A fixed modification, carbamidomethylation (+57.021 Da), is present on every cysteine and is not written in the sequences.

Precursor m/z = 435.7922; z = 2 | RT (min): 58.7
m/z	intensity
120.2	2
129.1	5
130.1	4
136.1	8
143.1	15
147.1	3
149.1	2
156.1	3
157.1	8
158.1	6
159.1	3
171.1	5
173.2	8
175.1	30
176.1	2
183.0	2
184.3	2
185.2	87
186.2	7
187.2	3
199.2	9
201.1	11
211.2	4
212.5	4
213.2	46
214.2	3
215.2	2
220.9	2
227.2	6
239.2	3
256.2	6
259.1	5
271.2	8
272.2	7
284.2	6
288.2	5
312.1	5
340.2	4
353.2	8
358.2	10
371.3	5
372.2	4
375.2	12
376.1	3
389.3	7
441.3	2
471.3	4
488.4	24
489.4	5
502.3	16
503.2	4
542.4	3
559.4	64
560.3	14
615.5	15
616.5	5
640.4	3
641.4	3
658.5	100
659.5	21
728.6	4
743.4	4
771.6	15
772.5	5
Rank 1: VLVALSIR
Reliability: secure
Competing matches: none close
Modifications: none
Chemical formula: C40H75N11O10
Calculated mass: 869.5698 Da
Matched intensity: 67%
Cleavages seen: 7 of 7
Source protein: DNA ligase A (ligA, A0QUW7)
Position in protein: 536-543
Organism: Mycolicibacterium smegmatis
Neutral mass: 869.570 Da
Order not fixed by the main ion series: none
Assignments: 175.1 (y1); 288.2 (y2); 375.2 (y3); 488.4 (y4); 559.4 (y5); 658.5 (y6); 771.6 (y7); 213.2 (b2); 157.1 (y1-H2O); 358.2 (y3-NH3); 471.3 (y4-NH3); 542.4 (y5-NH3); 640.4 (y6-H2O); 185.2 (a2); 284.2 (a3); 271.2 (y2-NH3 or y5-H2O++); 376.1 (y3 iso1); 489.4 (y4 iso1); 560.3 (y5 iso1); 659.5 (y6 iso1); 772.5 (y7 iso1)

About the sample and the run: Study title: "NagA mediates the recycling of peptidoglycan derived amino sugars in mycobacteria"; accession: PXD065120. Source organism: Mycolicibacterium smegmatis. The sample: material: whole cells; medium: Middlebrook 7H9; time: mid-exponential phase (OD600 0.8); genotype: nagA deletion mutant. Cleaved with trypsin. Acquired on Orbitrap Fusion. Expect fragment mass errors of up to 0.5 m/z.